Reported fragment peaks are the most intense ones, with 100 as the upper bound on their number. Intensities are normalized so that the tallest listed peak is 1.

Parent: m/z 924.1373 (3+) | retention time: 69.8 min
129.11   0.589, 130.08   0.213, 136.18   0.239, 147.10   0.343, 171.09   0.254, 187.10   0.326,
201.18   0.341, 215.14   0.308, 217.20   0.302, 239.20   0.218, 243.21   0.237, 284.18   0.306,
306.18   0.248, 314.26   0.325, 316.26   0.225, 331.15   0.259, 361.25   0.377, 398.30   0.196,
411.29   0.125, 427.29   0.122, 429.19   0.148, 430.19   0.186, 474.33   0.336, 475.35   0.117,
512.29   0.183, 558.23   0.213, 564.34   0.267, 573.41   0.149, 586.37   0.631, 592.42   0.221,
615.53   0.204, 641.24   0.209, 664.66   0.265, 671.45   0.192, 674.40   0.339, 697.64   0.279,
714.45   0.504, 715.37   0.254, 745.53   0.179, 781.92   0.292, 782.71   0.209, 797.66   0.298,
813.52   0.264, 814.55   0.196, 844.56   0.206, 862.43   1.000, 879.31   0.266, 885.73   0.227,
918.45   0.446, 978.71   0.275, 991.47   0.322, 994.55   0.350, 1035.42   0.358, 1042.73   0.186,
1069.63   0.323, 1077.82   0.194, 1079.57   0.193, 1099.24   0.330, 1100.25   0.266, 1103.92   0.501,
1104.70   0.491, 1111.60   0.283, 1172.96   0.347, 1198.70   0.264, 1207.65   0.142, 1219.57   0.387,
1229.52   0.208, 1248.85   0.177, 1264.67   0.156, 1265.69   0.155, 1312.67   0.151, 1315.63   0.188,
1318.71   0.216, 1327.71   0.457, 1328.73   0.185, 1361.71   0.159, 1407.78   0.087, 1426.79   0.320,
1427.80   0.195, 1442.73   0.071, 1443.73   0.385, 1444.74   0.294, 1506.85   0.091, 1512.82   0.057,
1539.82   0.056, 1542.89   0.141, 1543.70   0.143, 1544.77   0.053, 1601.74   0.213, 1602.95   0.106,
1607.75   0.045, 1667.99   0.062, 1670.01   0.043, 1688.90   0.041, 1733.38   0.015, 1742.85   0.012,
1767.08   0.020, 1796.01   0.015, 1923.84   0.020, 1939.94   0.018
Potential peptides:
1) HTGPGLLSMANQGQNTNNSQFVITLK [70%]
2) something else [30%]
Observed mass: 2769.390 Da
Labelled peaks: {"y1-H2O": 129.11, "y3": 361.25, "y1": 147.10, "y4": 474.33, "b21^2": 1099.24, "y2-NH3": 243.21, "b2": 239.20, "b11": 1079.57, "y12-NH3": 1361.71, "y11 or b13": 1264.67, "b25^2": 1312.67, "y5": 573.41, "b12": 1207.65, "y4+i": 475.35, "y13 or b15": 1506.85, "b16": 1607.75}

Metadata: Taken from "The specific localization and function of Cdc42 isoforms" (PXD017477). Taxonomy: Homo sapiens. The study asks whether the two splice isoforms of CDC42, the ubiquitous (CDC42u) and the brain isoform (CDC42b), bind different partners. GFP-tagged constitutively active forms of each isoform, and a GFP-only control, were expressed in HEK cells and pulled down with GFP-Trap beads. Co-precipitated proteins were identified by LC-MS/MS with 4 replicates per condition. Experimental condition: strain: HEK; material: cell lysate; extract: GFP-Trap immunoprecipitation, on-bead trypsin/LysC digest; time: 2 days after transfection. The proteins underwent trypsin digestion. Mass spectrometer: Orbitrap Fusion. Fragmentation method: HCD. MS2 resolution: low (0.5 m/z tolerance).